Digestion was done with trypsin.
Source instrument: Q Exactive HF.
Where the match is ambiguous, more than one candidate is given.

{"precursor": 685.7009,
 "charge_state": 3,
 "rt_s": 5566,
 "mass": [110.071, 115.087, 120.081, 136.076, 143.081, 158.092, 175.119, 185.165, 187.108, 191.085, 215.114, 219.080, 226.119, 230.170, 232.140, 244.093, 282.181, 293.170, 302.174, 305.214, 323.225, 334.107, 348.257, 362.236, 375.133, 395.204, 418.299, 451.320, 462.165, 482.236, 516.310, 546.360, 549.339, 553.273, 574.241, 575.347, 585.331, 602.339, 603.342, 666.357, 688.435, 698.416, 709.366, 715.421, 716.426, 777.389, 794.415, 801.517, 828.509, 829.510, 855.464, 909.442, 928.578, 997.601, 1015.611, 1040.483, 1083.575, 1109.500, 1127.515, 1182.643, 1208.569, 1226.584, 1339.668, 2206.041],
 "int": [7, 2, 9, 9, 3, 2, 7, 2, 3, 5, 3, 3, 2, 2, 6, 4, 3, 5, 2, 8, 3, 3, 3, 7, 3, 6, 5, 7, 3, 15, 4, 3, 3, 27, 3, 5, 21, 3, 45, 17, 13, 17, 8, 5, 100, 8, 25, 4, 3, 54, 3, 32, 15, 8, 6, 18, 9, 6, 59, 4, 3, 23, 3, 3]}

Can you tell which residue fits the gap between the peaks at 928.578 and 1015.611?
The spacing comes out at 87.033. That corresponds to serine (S), residue mass 87.032.

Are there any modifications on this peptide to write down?
Yes. Modification list: a TMTpro tag on the N-terminus.

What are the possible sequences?
1) [TMTpro]-GPGSLLVSMDQLASYGR, 99%

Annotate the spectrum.
136.076 [Imm-Y] | 158.092 [y_1-NH3] | 175.119 [y_1] | 187.108 [internal-VS] | 191.085 [internal-SM-CO] | 215.114 [y_2-NH3] | 219.080 [internal-SM] | 232.140 [y_2] | 244.093 [internal-DQ] | 305.214 [whole tag] | 334.107 [internal-SMD] | 362.236 [b_1] | 375.133 [internal-MDQ] | 395.204 [y_3] | 462.165 [internal-SMDQ] | 482.236 [y_4] | 516.310 [b_3] | 553.273 [y_5] | 575.347 [a_4] | 585.331 [b_4-H2O] | 603.342 [b_4] | 666.357 [y_6] | 688.435 [a_5] | 698.416 [b_5-H2O] | 716.426 [b_5] | 777.389 [y_7-NH3] | 794.415 [y_7] | 801.517 [a_6] | 829.510 [b_6] | 909.442 [y_8] | 928.578 [b_7] | 997.601 [b_8-H2O] | 1015.611 [b_8] | 1040.483 [y_9] | 1109.500 [y_10-H2O] | 1127.515 [y_10] | 1208.569 [y_11-H2O] | 1226.584 [y_11] | 1339.668 [y_12]

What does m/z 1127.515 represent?
Peak at m/z 1127.515, assigned y_10: the last 10 residues (SMDQLASYGR), charge 1+.

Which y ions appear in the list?
y1, y2, y3, y4, y5, y6, y7, y8, y9, y10, y11 and y12.

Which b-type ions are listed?
b1, b3, b4, b5, b6, b7 and b8.

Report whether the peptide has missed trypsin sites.
No missed sites.